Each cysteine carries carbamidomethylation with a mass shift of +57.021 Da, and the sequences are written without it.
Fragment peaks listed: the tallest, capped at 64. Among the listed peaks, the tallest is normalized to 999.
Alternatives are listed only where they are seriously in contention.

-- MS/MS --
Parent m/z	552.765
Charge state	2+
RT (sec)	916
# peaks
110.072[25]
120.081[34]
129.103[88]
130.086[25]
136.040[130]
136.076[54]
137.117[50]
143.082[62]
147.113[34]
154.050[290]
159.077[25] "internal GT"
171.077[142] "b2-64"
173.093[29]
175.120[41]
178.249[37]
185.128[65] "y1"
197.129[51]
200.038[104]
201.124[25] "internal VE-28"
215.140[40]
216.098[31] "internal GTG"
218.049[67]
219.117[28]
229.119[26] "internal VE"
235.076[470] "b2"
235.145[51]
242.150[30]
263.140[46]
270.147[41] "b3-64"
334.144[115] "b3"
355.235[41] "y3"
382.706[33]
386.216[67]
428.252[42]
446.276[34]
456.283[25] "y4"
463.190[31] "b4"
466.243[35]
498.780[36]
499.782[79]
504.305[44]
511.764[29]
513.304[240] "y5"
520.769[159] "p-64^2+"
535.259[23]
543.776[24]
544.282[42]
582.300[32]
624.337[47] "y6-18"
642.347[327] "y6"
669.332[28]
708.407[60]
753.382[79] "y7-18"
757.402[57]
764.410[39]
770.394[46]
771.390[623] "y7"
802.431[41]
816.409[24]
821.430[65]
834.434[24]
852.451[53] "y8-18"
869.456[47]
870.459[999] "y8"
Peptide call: SM[Oxidation]VEEGTGLR[Label:13C(6)15N(4)]
Est. probability: 99%
Modified residues: oxidation on M2 and a heavy SILAC label on R10; Chemical formula: C37[13C]6H75N9[15N]4O18S; Calculated mass: 1103.5156 Da; Source protein: Plectin (PLEC, Q15149); Location: 4590-4599; Stretches of unproven order: S1-M2, G8-L9

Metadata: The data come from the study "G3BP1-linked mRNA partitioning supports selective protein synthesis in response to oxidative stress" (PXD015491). The sample analysed here came from Homo sapiens. Recorded for this sample: strain: PC-3; material: cells; extract: streptavidin pull-down of APEX-biotinylated proteins; silac mix: light empty-vector APEX control and heavy APEX-G3BP1. The digesting enzyme was trypsin. Mass spectrometer: Orbitrap Fusion Lumos. Fragmentation method: HCD.